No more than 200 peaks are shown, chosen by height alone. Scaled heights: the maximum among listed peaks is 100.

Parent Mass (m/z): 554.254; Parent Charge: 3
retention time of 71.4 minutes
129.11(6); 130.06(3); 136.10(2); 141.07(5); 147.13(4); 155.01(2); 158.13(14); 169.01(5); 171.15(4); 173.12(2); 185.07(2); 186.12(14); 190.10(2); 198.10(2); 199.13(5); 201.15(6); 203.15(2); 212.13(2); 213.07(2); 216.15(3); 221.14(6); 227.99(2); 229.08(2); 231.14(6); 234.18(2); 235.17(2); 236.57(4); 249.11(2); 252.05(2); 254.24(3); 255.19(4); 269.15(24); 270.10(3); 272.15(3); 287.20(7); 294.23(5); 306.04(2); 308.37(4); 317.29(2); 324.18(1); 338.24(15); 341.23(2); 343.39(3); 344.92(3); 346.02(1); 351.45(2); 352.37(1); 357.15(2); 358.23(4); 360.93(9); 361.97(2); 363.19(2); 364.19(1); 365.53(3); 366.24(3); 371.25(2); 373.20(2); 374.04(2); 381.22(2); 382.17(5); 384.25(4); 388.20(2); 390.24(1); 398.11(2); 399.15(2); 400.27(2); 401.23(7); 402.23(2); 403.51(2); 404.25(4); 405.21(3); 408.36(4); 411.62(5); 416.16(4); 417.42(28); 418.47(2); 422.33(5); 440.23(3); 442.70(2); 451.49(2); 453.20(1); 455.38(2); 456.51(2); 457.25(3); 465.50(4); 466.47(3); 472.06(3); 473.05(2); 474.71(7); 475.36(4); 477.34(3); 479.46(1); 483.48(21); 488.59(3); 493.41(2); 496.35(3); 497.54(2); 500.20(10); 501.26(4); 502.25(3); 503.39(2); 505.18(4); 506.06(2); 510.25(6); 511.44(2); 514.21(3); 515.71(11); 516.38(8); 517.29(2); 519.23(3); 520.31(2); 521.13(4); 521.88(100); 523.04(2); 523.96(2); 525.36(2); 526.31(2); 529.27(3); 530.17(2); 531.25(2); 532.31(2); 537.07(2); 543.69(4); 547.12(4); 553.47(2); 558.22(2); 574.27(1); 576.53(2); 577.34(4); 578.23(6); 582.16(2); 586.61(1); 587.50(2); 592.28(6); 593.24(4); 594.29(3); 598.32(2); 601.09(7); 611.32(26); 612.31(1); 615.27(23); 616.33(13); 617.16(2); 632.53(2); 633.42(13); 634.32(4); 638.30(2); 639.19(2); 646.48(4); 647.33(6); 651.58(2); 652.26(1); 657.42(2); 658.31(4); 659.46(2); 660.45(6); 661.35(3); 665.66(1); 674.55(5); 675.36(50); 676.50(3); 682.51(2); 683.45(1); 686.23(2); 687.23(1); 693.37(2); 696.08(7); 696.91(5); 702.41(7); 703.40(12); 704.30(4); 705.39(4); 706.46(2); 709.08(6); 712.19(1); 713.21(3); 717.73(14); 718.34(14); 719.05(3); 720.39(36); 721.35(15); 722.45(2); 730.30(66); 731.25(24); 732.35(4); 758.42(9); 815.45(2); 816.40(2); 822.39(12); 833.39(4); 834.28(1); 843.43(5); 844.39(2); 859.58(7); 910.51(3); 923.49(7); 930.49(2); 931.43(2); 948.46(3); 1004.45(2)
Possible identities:
1. DREVDDLSNRFS(ph)K	0.95
Chemical formula: C65H106N21O28P
Monoisotopic mass: 1659.7254 Da
Backbone bonds with an ion: 6 of 12
Taxon: Saccharomyces cerevisiae
Neutral mass: 1659.740 Da
Order not fixed by the main ion series: D1-R2, E3-V4, S8-S12
Assignments: y1 = 147.13 | y2-H3PO4 = 216.15 | b2 = 272.15 | y6-H3PO4^2+ = 360.93 | y7-H3PO4^2+ = 417.42 | b4 = 500.20 | b4 iso1 = 501.26 | prec-H3PO4^3+ = 521.88 | b5 = 615.27 | y5-H3PO4 = 633.42 | y5-H3PO4 iso1 = 634.32 | y6-H3PO4 = 720.39 | y6-H3PO4 iso1 = 721.35 | b6 = 730.30 | b7 = 843.43 | b7 iso1 = 844.39

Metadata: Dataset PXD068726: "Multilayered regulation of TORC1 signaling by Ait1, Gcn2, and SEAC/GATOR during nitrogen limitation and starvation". Sample species: Saccharomyces cerevisiae. Protein digestion was performed with trypsin. Spectra from Orbitrap Fusion Lumos. Fragment tolerance: 0.5 m/z.